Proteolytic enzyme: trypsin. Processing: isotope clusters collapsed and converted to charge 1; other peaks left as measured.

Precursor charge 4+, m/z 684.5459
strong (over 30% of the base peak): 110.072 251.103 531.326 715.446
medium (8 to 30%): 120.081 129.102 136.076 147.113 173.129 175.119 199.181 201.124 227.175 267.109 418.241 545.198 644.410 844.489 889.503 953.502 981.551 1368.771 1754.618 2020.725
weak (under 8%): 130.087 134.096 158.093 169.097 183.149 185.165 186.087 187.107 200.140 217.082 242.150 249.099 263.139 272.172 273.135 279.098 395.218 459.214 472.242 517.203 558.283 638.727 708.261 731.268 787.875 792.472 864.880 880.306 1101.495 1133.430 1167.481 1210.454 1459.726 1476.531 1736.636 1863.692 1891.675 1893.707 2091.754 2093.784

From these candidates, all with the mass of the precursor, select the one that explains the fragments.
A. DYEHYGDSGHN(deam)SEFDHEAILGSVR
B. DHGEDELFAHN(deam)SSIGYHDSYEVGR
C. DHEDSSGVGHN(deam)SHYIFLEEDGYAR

A fits best. In terms of matched b and y ions, the counts are 18 for A, 1 for B and 1 for C.

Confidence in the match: 0.98
What each peak is: 175.12: y1+; 418.24: y4+; 531.33: y5+; 644.41: y6+; 715.45: y7+; 844.49: y8+; 981.55: y9+; 1459.73: y13+; 787.88: y14++; 279.10: b2+; 545.20: b4+; 708.26: b5+; 880.31: b7+; 638.73: b11++; 1754.62: b15+; 1891.68: b16+; 2020.73: b17+; 2091.75: b18+; 158.09: y1-NH3+; 251.10: a2+; 517.20: a4+; 1863.69: a16+; 169.10: SV-H2O internal; 187.11: SV internal; 199.18: IL-CO internal; 217.08: SE internal; 227.18: IL internal; 249.10: EH-H2O internal; 267.11: EH internal; 110.07: imm. H; 120.08: imm. F; 136.08: imm. Y